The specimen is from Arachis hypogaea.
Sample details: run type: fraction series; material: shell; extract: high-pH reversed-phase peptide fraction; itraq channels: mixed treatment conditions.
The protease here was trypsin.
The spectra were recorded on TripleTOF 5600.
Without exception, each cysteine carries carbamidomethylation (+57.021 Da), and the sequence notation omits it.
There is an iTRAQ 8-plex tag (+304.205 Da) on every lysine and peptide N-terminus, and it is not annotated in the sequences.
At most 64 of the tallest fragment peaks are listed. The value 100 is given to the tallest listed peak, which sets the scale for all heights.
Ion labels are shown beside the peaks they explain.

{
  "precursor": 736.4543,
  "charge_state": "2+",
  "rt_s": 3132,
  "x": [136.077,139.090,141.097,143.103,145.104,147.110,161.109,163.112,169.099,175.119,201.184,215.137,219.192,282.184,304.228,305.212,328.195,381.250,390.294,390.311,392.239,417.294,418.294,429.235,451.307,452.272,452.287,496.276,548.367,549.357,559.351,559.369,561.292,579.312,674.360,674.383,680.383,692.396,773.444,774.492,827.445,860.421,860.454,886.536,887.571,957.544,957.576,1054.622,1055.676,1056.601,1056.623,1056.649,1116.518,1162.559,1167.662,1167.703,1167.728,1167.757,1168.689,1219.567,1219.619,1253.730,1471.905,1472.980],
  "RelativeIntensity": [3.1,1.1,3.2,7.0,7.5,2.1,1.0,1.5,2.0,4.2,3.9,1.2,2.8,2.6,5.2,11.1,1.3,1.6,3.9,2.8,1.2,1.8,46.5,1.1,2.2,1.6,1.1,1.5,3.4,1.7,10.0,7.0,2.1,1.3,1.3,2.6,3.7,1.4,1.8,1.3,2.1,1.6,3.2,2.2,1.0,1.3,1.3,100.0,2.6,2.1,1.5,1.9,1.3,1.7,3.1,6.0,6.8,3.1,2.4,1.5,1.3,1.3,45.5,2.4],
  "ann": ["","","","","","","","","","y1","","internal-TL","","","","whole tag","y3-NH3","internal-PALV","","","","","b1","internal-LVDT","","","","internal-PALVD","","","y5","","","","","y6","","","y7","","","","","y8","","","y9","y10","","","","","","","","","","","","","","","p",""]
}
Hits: {"IPALVDTLVAR": "99%"}
Mods: only the fixed ones
Formula: C60[13C]7H118N17[15N]O18
Calculated monoisotopic mass: 1470.9077 Da
Share of listed intensity explained: 64%
Backbone bonds with an ion: 7 of 10
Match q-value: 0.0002
Residues whose order the peaks leave open: T7-A10